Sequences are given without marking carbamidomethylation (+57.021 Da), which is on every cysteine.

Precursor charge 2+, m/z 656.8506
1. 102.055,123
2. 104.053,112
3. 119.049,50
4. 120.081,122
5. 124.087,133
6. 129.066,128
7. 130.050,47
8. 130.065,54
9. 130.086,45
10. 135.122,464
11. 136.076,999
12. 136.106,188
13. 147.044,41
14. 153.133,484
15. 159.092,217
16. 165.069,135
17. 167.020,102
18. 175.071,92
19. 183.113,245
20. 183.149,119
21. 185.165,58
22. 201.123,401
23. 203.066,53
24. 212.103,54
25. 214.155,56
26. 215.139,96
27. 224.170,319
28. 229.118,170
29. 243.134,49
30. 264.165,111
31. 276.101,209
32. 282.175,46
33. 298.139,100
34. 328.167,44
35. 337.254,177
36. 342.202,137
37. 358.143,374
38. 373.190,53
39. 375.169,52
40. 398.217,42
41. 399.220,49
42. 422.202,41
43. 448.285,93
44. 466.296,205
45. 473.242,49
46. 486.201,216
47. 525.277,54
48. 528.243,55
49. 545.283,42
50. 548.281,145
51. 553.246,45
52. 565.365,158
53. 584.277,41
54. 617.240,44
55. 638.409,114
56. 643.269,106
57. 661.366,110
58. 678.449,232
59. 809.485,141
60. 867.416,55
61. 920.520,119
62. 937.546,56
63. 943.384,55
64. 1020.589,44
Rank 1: EVM[Oxidation]QMLVELAK[Label:13C(6)] (confidence 0.99)
Chemical formula: C50[13C]6H99N13O18S2; Monoisotopic mass: 1311.6874 Da; Error: -0.6 ppm; Matched intensity: 54%; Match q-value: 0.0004
Fragment ions: y_1 +K[Label:13C(6)] at 153.133, y_2 +A at 224.170, y_3 +L at 337.254, y_4 +E at 466.296, y_5 +V at 565.365, y_6 +L at 678.449, y_7 +M at 809.485, y_8 +Q at 937.546, b_2 +EV at 229.118, y_1-H2O at 135.122, y_1-NH3 at 136.106, y_4-H2O at 448.285, y_8-NH3 at 920.520, y_9-CH4SO at 1020.589, b_3-H2O at 358.143, b_4-H2O at 486.201, b_5-H2O at 617.240, a_1 at 102.055, a_2 at 201.123, internal-EL-CO at 215.139, internal-EL at 243.134, internal-M[Oxidation]Q at 276.101, internal-LVE at 342.202, internal-QML at 373.190, internal-VM[Oxidation]Q at 375.169, internal-MLVE at 473.242, Imm-M at 104.053

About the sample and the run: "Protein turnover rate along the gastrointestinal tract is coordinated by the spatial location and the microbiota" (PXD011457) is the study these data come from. The analysed material came from Mus musculus. Sample details: treatment: germ-free. The digestion used trypsin. Dissociation method: HCD.